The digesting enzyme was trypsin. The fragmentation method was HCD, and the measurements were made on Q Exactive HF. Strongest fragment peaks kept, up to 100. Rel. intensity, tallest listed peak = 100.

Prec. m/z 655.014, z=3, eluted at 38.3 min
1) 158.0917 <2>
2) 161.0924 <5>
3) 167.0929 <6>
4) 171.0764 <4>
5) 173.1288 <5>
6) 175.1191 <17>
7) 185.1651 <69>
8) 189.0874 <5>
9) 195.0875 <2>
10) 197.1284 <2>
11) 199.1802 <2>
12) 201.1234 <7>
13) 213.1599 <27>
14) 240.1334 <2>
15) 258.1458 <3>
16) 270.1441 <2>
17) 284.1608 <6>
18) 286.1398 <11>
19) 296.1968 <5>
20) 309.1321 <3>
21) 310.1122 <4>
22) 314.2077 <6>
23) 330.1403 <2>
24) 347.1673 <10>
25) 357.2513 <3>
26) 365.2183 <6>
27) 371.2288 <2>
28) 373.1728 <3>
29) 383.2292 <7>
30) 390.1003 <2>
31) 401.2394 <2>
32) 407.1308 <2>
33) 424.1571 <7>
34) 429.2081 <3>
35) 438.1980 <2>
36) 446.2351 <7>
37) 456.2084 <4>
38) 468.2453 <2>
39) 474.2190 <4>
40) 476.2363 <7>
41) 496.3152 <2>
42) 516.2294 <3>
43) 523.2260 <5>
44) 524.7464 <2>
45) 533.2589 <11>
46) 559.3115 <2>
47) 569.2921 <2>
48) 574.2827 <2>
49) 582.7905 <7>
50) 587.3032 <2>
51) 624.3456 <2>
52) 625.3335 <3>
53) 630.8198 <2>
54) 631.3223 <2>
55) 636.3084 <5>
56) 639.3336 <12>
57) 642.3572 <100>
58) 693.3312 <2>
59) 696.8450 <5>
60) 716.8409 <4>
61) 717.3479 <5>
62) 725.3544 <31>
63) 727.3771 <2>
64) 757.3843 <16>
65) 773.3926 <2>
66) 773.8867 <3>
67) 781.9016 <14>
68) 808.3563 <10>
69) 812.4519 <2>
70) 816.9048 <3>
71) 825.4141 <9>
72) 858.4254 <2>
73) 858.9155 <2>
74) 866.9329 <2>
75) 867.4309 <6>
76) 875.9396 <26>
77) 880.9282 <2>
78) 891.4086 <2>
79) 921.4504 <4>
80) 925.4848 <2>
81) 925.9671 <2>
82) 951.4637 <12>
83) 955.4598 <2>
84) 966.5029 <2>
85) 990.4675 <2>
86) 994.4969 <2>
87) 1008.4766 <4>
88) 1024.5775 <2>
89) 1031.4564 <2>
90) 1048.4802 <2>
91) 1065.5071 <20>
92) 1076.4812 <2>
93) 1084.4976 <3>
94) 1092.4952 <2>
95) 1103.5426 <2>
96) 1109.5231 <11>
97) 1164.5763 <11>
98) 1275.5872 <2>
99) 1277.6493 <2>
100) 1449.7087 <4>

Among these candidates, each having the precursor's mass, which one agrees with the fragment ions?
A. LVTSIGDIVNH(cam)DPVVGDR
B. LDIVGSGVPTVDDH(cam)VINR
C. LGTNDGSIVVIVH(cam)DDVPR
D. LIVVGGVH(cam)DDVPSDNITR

LVTSIGDIVNH(cam)DPVVGDR, listed as A.

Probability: 90%
Matched peaks: y1-NH3 (158.0917) | int. TS-CO (161.0924) | int. TS-H2O (171.0764) | int. VT-CO (173.1288) | y1 (175.1191) | a2 (185.1651) | int. TS (189.0874) | int. PV (197.1284) | int. VT (201.1234) | b2 (213.1599) | int. SIG-H2O (240.1334) | int. SIG (258.1458) | int. IGD (286.1398) | b3-H2O (296.1968) | int. NH(cam) (309.1321) | int. H(cam)D (310.1122) | b3 (314.2077) | y3-NH3 (330.1403) | y3 (347.1673) | int. SIGD (373.1728) | b4-H2O (383.2292) | b4 (401.2394) | int. NH(cam)D (424.1571) | y4-NH3 (429.2081) | y4 (446.2351) | int. PVVGD (468.2453) | y8++ (476.2363) | b5-H2O (496.3152) | int. VNH(cam)D (523.2260) | y9-NH3++ (524.7464) | y9++ (533.2589) | y10-NH3++ (574.2827) | y10++ (582.7905) | y6-H2O (624.3456) | y6-NH3 (625.3335) | y11-NH3++ (630.8198) | y11-NH3++ isotope (631.3223) | y11++ (639.3336) | y6 (642.3572) | y12++ (696.8450) | y13-NH3++ (716.8409) | y13-NH3++ isotope (717.3479) | y13++ (725.3544) | y7 (757.3843) | y14-NH3++ (773.3926) | y14++ (781.9016) | y15-NH3++ (816.9048) | y15++ (825.4141) | y16-H2O++ (866.9329) | y16-NH3++ (867.4309) | y16++ (875.9396) | y8 (951.4637) | y9-NH3 (1048.4802) | y9 (1065.5071) | y10 (1164.5763) | y11 (1277.6493) | y13 (1449.7087)